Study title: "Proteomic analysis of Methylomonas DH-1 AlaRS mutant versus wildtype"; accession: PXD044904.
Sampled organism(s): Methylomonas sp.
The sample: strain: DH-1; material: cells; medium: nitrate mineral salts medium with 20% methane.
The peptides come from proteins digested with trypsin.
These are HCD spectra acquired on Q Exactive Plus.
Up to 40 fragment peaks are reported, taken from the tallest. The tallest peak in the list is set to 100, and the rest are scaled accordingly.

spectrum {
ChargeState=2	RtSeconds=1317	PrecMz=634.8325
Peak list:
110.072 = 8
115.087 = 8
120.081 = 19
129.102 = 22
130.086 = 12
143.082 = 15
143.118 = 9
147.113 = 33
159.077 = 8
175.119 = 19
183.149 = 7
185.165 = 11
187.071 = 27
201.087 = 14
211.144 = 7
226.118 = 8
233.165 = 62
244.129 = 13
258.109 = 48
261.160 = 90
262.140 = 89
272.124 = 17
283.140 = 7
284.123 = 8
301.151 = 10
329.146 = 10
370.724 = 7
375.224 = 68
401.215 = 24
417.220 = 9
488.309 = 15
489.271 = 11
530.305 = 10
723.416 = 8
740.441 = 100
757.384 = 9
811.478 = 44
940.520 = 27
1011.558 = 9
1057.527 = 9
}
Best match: ADAAEAPLLNQR
Certainty: very high
Molecular formula: C53H89N17O19 | Calculated mass: 1267.6521 Da | Error: -1.3 ppm | Bond coverage: 8 of 11 | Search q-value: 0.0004 | Precursor neutral mass: 1267.650 Da
Interpreted peaks: a2 = 159.077, y1 = 175.119, b2 = 187.071, b3 = 258.109, AAE internal = 272.124, a4 = 301.151, b4 = 329.146, y6²⁺ = 370.724, y3 = 417.220, y4 = 530.305, y6-NH3 = 723.416, y6 = 740.441, y7 = 811.478, y8 = 940.520, y9 = 1011.558